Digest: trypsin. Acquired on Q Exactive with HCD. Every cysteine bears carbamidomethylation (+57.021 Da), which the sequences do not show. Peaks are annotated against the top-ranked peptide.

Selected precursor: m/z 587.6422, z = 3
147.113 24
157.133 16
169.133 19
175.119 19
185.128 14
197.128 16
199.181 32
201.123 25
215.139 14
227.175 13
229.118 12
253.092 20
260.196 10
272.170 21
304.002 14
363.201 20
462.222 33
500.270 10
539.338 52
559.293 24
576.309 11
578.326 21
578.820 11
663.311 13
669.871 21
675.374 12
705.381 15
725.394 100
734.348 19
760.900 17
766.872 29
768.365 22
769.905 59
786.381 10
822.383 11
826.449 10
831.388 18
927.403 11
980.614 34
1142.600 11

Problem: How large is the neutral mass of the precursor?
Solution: The m/z less the proton mass (1.00728), all multiplied by 3, is 1759.905 Da.

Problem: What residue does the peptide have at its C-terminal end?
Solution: It is arginine (R).

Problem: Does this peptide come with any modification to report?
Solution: No, there is none to report.

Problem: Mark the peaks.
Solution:
y1	175.12
b2	253.09
y2	272.17
y6(2+)	363.20
b8(2+)	462.22
y11(2+)	669.87
y6	725.39
b7-H2O	768.37
b7	786.38

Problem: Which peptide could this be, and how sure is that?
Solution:
#1 DHGLLSYHIPQVEPR 99%

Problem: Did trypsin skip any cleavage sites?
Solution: No, none.